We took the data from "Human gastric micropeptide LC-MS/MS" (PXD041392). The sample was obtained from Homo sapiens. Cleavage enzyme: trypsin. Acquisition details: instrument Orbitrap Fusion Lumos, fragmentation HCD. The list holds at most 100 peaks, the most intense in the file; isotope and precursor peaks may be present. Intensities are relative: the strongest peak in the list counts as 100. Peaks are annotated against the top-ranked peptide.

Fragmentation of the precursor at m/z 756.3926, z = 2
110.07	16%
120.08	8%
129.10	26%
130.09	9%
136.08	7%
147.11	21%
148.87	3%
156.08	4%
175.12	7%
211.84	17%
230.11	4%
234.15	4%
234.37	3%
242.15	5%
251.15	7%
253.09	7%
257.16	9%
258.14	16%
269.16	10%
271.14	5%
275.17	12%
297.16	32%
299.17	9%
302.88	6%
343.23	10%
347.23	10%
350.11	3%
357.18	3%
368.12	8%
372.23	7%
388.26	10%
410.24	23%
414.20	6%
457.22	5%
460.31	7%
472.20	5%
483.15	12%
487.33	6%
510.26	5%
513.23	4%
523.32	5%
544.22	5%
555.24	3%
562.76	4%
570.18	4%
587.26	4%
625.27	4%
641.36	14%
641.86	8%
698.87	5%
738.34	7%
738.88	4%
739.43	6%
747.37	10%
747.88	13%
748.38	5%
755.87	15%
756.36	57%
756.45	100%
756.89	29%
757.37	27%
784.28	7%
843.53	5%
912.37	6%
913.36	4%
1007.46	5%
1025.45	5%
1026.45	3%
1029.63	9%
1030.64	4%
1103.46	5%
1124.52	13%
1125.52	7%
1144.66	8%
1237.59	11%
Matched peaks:
- 110.07: H immonium
- 129.10: y(1)-H2O+
- 130.09: y(1)-NH3+
- 147.11: y(1)+
- 242.15: internal IQ
- 253.09: internal DH
- 257.16: y(2)-H2O+
- 258.14: y(2)-NH3+
- 275.17: y(2)+
- 350.11: b(3)-H2O+
- 368.12: b(3)+
- 388.26: y(3)+
- 483.15: b(4)+
- 487.33: y(4)+
- 513.23: b(9)++
- 562.76: b(10)++
- 570.18: b(5)+
- 641.36: y(11)++
- 641.86: y(11)++ isotope
- 698.87: y(12)++
- 747.88: prec-NH3++
- 748.38: prec-NH3++ isotope
- 784.28: b(7)+
- 843.53: y(7)+
- 912.37: b(8)+
- 1007.46: b(9)-H2O+
- 1025.45: b(9)+
- 1026.45: b(9)+ isotope
- 1029.63: y(9)+
- 1030.64: y(9)+ isotope
- 1124.52: b(10)+
- 1125.52: b(10)+ isotope
- 1144.66: y(10)+
- 1237.59: b(11)+
Top hit: DDHDSVDKIVIQK
P(correct): 99%
Modifications: none
Chemical formula: C64H106N18O24
Monoisotopic mass: 1510.7627 Da
Matched intensity: 38%
Backbone bonds with an ion: 12 of 12